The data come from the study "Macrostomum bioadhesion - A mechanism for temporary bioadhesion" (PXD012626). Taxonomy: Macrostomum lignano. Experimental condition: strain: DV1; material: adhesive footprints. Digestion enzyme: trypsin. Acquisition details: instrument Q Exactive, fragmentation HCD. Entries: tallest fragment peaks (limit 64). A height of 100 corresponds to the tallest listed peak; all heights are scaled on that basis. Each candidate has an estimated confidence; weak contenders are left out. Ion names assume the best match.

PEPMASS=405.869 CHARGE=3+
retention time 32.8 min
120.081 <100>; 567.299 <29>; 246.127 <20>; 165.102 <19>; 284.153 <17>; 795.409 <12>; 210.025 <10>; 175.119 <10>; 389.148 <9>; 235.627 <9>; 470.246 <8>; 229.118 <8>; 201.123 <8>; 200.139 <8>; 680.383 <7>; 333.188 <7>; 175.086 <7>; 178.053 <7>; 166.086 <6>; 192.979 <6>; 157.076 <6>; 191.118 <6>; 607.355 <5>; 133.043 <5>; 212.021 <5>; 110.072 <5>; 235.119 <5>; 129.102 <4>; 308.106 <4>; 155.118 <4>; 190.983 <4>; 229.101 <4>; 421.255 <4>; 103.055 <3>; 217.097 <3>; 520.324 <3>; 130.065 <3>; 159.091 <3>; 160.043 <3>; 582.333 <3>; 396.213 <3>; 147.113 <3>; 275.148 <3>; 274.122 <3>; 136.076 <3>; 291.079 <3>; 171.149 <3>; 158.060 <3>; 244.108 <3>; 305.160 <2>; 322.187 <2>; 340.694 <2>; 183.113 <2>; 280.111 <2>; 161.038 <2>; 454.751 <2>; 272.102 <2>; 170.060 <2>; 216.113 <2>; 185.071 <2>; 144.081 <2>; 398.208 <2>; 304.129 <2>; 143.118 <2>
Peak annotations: 175.119: y1 +R, 333.188: y3 +SA, 470.246: y4 +H, 235.627: y4++, 567.299: y5 +P, 284.153: y5++, 680.383: y6 +L, 340.694: y6++, 795.409: y7 +D, 398.208: y7++, 454.751: y8++ +I, 308.106: b2 +FC[Carbamidomethyl], 275.148: y5-H2O++, 280.111: a2, 201.123: internal ID-CO, 229.118: internal ID, 235.119: internal PH, 246.127: internal C[Carbamidomethyl]I-CO, 274.122: internal C[Carbamidomethyl]I, 389.148: internal C[Carbamidomethyl]ID, 110.072: imm. H, 120.081: imm. F, 133.043: imm. C(cam)
Proposed peptide: FC[Carbamidomethyl]IDLPHSAR, confident, 99%
Chemical formula: C53H82N16O15S
Monoisotopic mass: 1214.5866 Da
Bond coverage: 7 of 9
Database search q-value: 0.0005